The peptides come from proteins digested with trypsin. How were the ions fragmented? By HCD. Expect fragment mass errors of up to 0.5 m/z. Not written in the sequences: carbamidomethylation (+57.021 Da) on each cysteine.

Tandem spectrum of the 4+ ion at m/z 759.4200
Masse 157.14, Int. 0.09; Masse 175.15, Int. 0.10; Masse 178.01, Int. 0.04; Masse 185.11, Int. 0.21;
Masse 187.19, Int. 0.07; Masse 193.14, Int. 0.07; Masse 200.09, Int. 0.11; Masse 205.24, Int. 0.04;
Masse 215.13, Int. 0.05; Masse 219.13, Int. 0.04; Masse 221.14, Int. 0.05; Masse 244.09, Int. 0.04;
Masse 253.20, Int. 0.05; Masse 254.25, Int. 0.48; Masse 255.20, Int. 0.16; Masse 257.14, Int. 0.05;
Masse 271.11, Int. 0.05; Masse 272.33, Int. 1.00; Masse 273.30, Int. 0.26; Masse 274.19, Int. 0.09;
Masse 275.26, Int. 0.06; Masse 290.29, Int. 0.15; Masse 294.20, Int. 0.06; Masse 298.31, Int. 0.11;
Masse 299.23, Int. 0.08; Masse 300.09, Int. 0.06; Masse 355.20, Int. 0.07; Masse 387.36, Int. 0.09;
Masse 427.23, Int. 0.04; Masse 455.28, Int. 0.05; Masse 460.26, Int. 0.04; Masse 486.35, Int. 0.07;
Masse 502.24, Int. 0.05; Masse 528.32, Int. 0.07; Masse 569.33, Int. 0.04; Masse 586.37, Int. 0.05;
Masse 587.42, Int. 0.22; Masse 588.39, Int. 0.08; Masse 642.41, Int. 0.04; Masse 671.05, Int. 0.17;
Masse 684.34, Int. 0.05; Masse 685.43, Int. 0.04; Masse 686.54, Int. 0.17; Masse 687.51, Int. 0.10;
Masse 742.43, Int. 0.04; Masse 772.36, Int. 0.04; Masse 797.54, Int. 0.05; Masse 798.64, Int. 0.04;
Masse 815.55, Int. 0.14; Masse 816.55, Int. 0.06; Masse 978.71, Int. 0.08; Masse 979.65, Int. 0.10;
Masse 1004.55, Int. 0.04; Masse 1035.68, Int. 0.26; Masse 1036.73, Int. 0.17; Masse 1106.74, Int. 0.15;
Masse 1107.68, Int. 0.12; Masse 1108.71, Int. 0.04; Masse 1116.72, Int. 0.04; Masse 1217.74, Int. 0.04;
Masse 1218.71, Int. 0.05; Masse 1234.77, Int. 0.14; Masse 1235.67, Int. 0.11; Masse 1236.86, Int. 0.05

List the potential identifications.
IALFGATGNTGLTTLAQAVQAGYEVTVLVR
Estimated confidence: high, 99%
Next best: n/a

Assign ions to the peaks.
y(9)	1035.68
y(5)	587.42
b(2)	185.11
y(9) isotope	1036.73
y(6)	686.54
y(10)	1106.74
y(7)	815.55
y(11)	1234.77
y(10) isotope	1107.68
b(3)	298.31
y(11) isotope	1235.67
y(1)	175.15
y(3)	387.36
y(1)-H2O or a(2)	157.14
y(5) isotope	588.39
y(8)	978.71
y(4)	486.35
y(7) isotope	816.55
y(7)-H2O	797.54
b(12)	1116.72

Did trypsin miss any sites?
It has none.